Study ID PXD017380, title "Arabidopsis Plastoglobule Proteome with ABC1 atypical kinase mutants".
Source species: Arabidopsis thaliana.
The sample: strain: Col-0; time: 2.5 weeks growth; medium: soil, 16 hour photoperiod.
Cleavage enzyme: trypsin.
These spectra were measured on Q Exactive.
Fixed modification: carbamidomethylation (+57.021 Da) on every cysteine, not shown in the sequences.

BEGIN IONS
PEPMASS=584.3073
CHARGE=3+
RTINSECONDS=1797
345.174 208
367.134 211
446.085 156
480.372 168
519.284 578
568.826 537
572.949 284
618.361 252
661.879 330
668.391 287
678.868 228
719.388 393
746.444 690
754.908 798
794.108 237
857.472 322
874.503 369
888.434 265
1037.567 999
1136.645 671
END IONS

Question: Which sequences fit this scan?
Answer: {"NQADSVVYQTEKQLK": "99%"}

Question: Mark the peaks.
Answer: 519.28 is y8++, 568.83 is y9++, 618.36 is y10++, 661.88 is y11++, 719.39 is y12++, 746.44 is y6, 754.91 is y13++, 857.47 is y7-NH3, 874.50 is y7, 1037.57 is y8, 1136.65 is y9

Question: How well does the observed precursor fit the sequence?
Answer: Theoretical m/z 584.3039; mass error +5.9 ppm.